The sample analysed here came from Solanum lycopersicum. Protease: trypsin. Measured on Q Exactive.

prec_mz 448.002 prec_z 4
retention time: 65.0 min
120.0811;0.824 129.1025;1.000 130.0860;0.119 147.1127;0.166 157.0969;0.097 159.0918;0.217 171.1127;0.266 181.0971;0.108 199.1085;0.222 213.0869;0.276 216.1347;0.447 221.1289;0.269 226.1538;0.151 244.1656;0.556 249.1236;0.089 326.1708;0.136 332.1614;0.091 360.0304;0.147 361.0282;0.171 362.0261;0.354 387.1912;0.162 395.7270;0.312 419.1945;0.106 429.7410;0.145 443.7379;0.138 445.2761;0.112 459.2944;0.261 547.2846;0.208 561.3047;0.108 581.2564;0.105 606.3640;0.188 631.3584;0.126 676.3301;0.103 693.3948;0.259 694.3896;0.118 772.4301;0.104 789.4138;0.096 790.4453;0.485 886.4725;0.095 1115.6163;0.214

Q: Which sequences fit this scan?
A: IPTFSKPDIPSFSKPK
Posterior probability: 99%

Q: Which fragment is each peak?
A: y1 (147.1127) | y2 (244.1656) | y4 (459.2944) | y5 (606.3640) | y6 (693.3948) | y7 (790.4453) | y7²⁺ (395.7270) | y10 (1115.6163) | b8 (886.4725) | b8²⁺ (443.7379) | y1-H2O (129.1025) | y1-NH3 (130.0860) | y2-H2O (226.1538) | y7-H2O (772.4301) | int. PT-CO (171.1127) | int. PT-H2O (181.0971) | int. PT (199.1085) | int. PD (213.0869) | int. SK (216.1347) | int. TF-CO (221.1289) | int. TF (249.1236) | int. PDI (326.1708) | int. PSF (332.1614) | int. PSFS (419.1945) | int. PSFSK (547.2846) | int. PTFSK (561.3047) | imm F (120.0811)